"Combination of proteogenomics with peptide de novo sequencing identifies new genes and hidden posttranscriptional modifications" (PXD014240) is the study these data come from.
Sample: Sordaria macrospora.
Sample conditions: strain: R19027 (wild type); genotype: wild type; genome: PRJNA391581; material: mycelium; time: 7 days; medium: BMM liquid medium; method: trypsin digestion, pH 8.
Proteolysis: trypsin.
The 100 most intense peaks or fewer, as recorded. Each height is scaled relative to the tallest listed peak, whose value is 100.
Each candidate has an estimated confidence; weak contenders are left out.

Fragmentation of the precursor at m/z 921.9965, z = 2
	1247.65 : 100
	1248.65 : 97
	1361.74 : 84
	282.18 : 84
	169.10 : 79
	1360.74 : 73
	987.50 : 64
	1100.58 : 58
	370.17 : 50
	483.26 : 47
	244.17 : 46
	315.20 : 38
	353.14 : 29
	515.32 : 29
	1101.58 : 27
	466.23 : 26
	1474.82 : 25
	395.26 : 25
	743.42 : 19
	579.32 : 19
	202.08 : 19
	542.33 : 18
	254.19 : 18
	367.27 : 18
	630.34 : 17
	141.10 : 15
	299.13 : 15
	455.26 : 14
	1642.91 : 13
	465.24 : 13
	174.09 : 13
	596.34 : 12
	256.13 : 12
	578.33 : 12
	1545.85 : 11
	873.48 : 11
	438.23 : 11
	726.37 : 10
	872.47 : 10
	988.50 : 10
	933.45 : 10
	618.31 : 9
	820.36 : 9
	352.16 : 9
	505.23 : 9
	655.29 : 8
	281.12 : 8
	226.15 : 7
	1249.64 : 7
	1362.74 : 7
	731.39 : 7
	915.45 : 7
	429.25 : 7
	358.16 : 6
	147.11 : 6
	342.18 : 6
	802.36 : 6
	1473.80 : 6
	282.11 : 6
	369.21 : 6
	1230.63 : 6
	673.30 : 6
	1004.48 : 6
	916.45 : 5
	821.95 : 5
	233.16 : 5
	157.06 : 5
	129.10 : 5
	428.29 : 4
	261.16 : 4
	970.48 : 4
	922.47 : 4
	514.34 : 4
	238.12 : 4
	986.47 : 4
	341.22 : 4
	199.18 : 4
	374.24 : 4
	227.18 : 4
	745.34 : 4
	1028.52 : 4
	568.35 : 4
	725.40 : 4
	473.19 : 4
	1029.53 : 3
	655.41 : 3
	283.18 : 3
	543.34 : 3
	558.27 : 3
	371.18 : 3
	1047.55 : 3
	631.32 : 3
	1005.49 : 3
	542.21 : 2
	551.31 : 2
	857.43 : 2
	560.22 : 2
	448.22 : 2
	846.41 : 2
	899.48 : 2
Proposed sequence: NSPAIIFIDEIDSIAPK, 0.99
PTMs: none; Calculated mass: 1841.9775 Da; Mass error: +0.5 ppm; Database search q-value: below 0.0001; Protein's organism: Sordaria macrospora
Annotation: y(1)-18 at 129.10, PA-28 internal at 141.10, y(1) at 147.11, PA internal at 169.10, a(2) at 174.09, II-28 internal at 199.18, b(2) at 202.08, y(2)-18 at 226.15, II internal at 227.18, IF-28 internal at 233.16, SPA-18 internal at 238.12, y(2) at 244.17, SPA internal at 256.13, IF internal at 261.16, b(3)-18 at 281.12, b(3)-17 at 282.11, PAI internal at 282.18, PAI internal+i at 283.18, b(3) at 299.13, y(3) at 315.20, a(4) at 342.18, b(4)-18 at 352.16, b(4)-17 at 353.14, IDE internal at 358.16, SPAI internal at 369.21, b(4) at 370.17, b(4)+i at 371.18, IIF internal at 374.24, PAII internal at 395.26, y(4) at 428.29, a(5) at 455.26, b(5)-18 at 465.24, b(5)-17 at 466.23, DEID internal at 473.19, b(5) at 483.26, FIDE internal at 505.23, y(5) at 515.32, PAIIF internal at 542.33, PAIIF internal+i at 543.34, a(6) at 568.35, b(6)-18 at 578.33, b(6)-17 at 579.32, b(6) at 596.34, y(6) at 630.34, b(7)-18 at 725.40, b(7)-17 at 726.37, y(7) at 743.42, y(8) at 872.47, y(9)-17 at 970.48, y(9) at 987.50, y(9)+i at 988.50, y(11)-17 at 1230.63, y(11) at 1247.65, y(11)+i at 1248.65, y(12) at 1360.74, y(12)+i at 1361.74